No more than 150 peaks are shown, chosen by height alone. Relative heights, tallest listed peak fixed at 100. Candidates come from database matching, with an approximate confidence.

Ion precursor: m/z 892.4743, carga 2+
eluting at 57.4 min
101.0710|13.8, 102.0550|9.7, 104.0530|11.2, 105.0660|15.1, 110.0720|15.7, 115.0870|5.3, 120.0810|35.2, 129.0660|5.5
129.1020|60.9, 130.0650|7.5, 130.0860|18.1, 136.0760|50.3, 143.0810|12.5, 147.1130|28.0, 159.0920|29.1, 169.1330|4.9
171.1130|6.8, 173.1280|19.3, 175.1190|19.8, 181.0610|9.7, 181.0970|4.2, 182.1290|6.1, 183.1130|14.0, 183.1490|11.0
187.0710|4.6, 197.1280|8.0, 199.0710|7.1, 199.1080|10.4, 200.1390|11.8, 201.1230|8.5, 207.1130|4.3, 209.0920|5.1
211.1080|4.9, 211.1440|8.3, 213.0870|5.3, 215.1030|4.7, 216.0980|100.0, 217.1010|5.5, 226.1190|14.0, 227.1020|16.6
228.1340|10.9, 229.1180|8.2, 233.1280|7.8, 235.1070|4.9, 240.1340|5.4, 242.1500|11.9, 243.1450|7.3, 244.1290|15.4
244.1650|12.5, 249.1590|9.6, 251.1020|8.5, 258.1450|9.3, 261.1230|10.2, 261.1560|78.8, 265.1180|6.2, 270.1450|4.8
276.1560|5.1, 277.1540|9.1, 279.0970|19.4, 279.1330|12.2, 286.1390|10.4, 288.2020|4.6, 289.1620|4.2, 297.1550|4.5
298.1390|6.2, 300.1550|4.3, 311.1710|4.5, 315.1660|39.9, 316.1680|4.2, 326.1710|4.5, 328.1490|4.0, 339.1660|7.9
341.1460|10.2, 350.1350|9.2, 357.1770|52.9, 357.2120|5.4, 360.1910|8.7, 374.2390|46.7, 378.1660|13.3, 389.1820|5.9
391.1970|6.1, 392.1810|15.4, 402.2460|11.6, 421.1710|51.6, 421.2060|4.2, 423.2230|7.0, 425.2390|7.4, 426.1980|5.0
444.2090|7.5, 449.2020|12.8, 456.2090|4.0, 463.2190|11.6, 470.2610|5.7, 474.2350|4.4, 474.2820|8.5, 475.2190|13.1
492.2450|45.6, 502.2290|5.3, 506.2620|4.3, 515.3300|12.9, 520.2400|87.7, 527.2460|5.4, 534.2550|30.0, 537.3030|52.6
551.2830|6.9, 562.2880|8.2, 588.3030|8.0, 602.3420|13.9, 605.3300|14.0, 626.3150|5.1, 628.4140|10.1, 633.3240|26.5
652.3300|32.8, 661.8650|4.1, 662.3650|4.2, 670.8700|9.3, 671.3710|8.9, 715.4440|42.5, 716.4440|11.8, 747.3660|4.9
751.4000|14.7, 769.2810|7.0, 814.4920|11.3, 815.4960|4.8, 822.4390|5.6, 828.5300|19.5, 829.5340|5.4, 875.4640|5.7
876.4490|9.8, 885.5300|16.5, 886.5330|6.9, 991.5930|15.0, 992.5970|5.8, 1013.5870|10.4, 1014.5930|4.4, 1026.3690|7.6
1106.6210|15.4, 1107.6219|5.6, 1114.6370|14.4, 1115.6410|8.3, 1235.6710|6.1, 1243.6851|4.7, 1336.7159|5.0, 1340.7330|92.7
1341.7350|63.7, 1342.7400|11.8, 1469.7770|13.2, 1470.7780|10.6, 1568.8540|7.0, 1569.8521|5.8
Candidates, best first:
1) SQVEPETQAVIQWIR | 99%
Modified residues: none
Calculated mass: 1782.9264 Da
Backbone bonds with an ion: 12 of 14
Precursor neutral mass: 1782.934 Da
What each peak is:
| m/z | ion |
|---|---|
| 216.0980 | b2+ |
| 1340.7330 | y11+ |
| 1341.7350 | y11+ iso1 |
| 357.1770 | QVE internal |
| 315.1660 | b3+ |
| 159.0920 | imm(W) |
| 175.1190 | y1+ |
| 885.5300 | y7+ |
| 1114.6370 | y9+ |
| 602.3420 | y4+ |
| 101.0710 | imm(Q) |
| 1469.7770 | y12+ |
| 1342.7400 | y11+ iso2 |
| 814.4920 | y6+ |
| 1470.7780 | y12+ iso1 |
| 1013.5870 | y8+ |
| 102.0550 | imm(E) |
| 670.8700 | y11++ |
| 671.3710 | y11++ iso1 |
| 474.2820 | y3+ |
| 1115.6410 | y9+ iso1 |
| 339.1660 | QVE-H2O internal |
| 444.2090 | b4+ |
| 199.0710 | b2-NH3+ |
| 1568.8540 | y13+ |
| 886.5330 | y7+ iso1 |
| 298.1390 | b3-NH3+ |
| 1569.8521 | y13+ iso1 |
| 217.1010 | b2+ iso1 |
| 527.2460 | PETQA internal |
| 626.3150 | PETQAV internal |
| 426.1980 | b4-H2O+ |
| 815.4960 | y6+ iso1 |
| 1243.6851 | y10+ |
| 288.2020 | y2+ |
| 297.1550 | b3-H2O+ |
| 326.1710 | VEP internal |
| 1014.5930 | y8+ iso1 |
| 662.3650 | y11-H2O++ iso1 |
| 316.1680 | b3+ iso1 |
| 661.8650 | y11-H2O++ |
| 456.2090 | PETQ internal |
| 328.1490 | PET internal |

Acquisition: The proteins underwent trypsin digestion. The peptides were measured on Q Exactive HF-X.